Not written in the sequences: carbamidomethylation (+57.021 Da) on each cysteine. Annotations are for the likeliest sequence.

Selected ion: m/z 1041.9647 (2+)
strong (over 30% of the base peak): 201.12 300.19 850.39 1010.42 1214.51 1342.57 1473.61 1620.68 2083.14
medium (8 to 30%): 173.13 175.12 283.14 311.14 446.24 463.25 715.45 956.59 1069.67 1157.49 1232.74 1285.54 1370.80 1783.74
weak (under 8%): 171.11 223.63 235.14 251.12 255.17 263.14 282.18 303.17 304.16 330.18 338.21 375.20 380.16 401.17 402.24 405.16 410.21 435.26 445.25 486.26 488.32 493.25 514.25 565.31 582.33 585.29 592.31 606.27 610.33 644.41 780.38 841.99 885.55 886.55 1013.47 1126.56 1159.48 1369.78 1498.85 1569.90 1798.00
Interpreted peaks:
m/z 175.12: y1
m/z 304.16: y2
m/z 375.20: y3
m/z 446.24: y4
m/z 606.27: y5
m/z 850.39: y7
m/z 1010.42: y8
m/z 1157.49: y9
m/z 1214.51: y10
m/z 1285.54: y11
m/z 1342.57: y12
m/z 1473.61: y13
m/z 1620.68: y14
m/z 1783.74: y15
m/z 201.12: b2
m/z 300.19: b3
m/z 463.25: b4
m/z 610.33: b5
m/z 282.18: b3-H2O
m/z 445.25: b4-H2O
m/z 592.31: b5-H2O
m/z 780.38: b7-H2O
m/z 173.13: a2
m/z 435.26: a4
m/z 582.33: a5
m/z 235.14: internal VY-CO
m/z 263.14: internal VY
m/z 283.14: internal YF-CO
m/z 311.14: internal YF
m/z 405.16: internal FCP
m/z 410.21: internal VYF
Interpretation: SLVYFMGAGFCPFCAAER (0.99)
Modifications: only the fixed ones; Chemical formula: C94H135N23O25S3; Theoretical neutral mass: 2081.9162 Da; Intensity explained: 75%; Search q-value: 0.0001; Source protein: Thioredoxin-like fold domain-containing protein (NVIE_003530, A0A060HCT3); Location: 27-44; Species: Nitrososphaera viennensis; Neutral mass: 2081.915 Da; Order not shown by the fragments: S1-L2, P12-F13

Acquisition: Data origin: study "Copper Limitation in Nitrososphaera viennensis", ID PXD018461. Species sampled: Nitrososphaera viennensis EN76. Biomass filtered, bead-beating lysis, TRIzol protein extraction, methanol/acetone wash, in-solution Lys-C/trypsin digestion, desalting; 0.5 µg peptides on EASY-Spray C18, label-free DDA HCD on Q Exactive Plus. Conditions of this sample: strain: EN76; material: cells; treatment: copper limitation (TETA chelator); time: 13 days; extract: TRIzol protein extract. Protein digestion was performed with trypsin. Spectra were acquired on Q Exactive Plus. Charge deconvolution was applied to those fragments whose charge was readable.